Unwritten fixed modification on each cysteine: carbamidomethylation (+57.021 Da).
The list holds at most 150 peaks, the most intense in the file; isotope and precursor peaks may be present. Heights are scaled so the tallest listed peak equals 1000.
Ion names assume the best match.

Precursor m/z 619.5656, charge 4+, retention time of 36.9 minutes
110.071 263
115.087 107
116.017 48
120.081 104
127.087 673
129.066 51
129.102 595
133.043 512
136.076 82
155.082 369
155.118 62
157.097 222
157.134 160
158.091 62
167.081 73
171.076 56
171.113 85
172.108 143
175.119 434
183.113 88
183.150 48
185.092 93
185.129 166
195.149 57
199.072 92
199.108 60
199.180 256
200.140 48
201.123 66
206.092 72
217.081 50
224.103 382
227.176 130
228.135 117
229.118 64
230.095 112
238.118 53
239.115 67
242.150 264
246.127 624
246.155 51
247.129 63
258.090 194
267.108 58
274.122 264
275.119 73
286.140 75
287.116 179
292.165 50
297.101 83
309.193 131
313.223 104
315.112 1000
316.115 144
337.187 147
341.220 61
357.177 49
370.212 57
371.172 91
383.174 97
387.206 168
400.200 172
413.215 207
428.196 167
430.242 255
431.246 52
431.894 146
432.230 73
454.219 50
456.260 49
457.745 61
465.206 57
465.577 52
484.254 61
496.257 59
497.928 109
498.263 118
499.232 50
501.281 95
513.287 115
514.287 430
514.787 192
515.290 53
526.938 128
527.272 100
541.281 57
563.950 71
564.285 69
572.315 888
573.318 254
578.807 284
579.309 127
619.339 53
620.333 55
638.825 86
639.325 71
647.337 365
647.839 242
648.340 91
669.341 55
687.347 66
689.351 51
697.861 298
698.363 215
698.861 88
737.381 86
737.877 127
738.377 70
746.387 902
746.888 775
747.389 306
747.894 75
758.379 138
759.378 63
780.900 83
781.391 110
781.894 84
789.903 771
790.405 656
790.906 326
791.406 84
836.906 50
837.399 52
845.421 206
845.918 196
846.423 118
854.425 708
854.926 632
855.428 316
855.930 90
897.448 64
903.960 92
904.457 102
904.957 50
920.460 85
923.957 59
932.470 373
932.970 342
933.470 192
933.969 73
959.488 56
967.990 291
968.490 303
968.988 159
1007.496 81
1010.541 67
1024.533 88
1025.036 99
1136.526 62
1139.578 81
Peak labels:
| m/z | ion |
|---|---|
| 175.12 | y1 |
| 246.16 | y2 |
| 430.24 | y4 |
| 501.28 | y5 |
| 572.32 | y6 |
| 687.35 | y7 |
| 758.38 | y8 |
| 457.75 | y9^2 |
| 514.29 | y10^2 |
| 578.81 | y11^2 |
| 647.34 | y12^2 |
| 431.89 | y12^3 |
| 697.86 | y13^2 |
| 465.58 | y13^3 |
| 746.39 | y14^2 |
| 497.93 | y14^3 |
| 789.90 | y15^2 |
| 526.94 | y15^3 |
| 854.43 | y16^2 |
| 903.96 | y17^2 |
| 932.47 | y18^2 |
| 967.99 | y19^2 |
| 1024.53 | y20^2 |
| 155.08 | b2 |
| 315.11 | b3 |
| 428.20 | b4 |
| 541.28 | b5 |
| 669.34 | b7 |
| 897.45 | b9 |
| 781.39 | b15^2 |
| 158.09 | y1-NH3 |
| 413.22 | y4-NH3 |
| 484.25 | y5-NH3 |
| 1010.54 | y10-NH3 |
| 1139.58 | y11-NH3 |
| 638.83 | y12-NH3^2 |
| 689.35 | y13-NH3^2 |
| 737.38 | y14-H2O^2 |
| 737.88 | y14-NH3^2 |
| 780.90 | y15-H2O^2 |
| 845.42 | y16-H2O^2 |
| 923.96 | y18-NH3^2 |
| 297.10 | b3-H2O |
| 127.09 | a2 |
| 287.12 | a3 |
| 400.20 | a4 |
| 513.29 | a5 |
| 129.07 | int AG |
| 129.10 | int GV-CO |
| 157.10 | int GV |
| 157.13 | int LA-CO |
| 167.08 | int SP-H2O |
| 171.11 | int PT-CO |
| 185.09 | int SP |
| 185.13 | int LA |
| 199.07 | int ES-H2O |
| 199.11 | int PT |
| 199.18 | int LL-CO |
| 201.12 | int VE-CO |
| 217.08 | int ES |
| 227.18 | int LL |
| 228.14 | int AGV |
| 229.12 | int VE |
| 230.10 | int PC-CO |
| 239.12 | int TH |
| 242.15 | int LAG |
| 246.13 | int CL-CO |
| 258.09 | int PC |
| 267.11 | int HE |
| 274.12 | int CL |
| 286.14 | int GVE |
| 341.22 | int LAGV |
| 357.18 | int AGVE |
| 371.17 | int PCL |
| 387.21 | int CLL |
| 456.26 | int IRAD |
| 465.21 | int PTHE |
| 110.07 | imm. H |
| 133.04 | imm. C(cam) |
| 247.13 | int CL-CO iso1 |
| 316.12 | b3 iso1 |
| 431.25 | y4 iso1 |
| 432.23 | y12^3 iso1 |
| 498.26 | y14^3 iso1 |
| 514.79 | y10^2 iso1 |
| 515.29 | y10^2 iso2 |
| 527.27 | y15^3 iso1 |
| 573.32 | y6 iso1 |
| 579.31 | y11^2 iso1 |
| 639.33 | y12-NH3^2 iso1 |
| 647.84 | y12^2 iso1 |
| 648.34 | y12^2 iso2 |
| 698.36 | y13^2 iso1 |
| 698.86 | y13^2 iso2 |
| 738.38 | y14-NH3^2 iso1 |
| 746.89 | y14^2 iso1 |
| 747.39 | y14^2 iso2 |
| 747.89 | y14^2 iso3 |
| 759.38 | y8 iso1 |
| 781.89 | b15^2 iso1 |
| 790.41 | y15^2 iso1 |
| 790.91 | y15^2 iso2 |
| 791.41 | y15^2 iso3 |
| 845.92 | y16-H2O^2 iso1 |
| 846.42 | y16-H2O^2 iso2 |
| 854.93 | y16^2 iso1 |
| 855.43 | y16^2 iso2 |
| 855.93 | y16^2 iso3 |
| 904.46 | y17^2 iso1 |
| 904.96 | y17^2 iso2 |
| 932.97 | y18^2 iso1 |
| 933.47 | y18^2 iso2 |
| 933.97 | y18^2 iso3 |
| 968.49 | y19^2 iso1 |
| 968.99 | y19^2 iso2 |
| 1025.04 | y20^2 iso1 |
Putative peptide: GPCLLAGVESPTHEIRADAAPSAR
Posterior probability: 99%
Molecular formula: C104H171N33O35S
Calculated mass: 2474.2336 Da
Precursor mass error: -0.1 ppm
Matched intensity: 89%
Observed mass: 2474.233 Da
Residues the ladder does not order: G1-P2, P21-S22

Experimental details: Recorded for this sample: run type: standard. Fragmentation method: HCD. Origin: chemical peptide synthesis.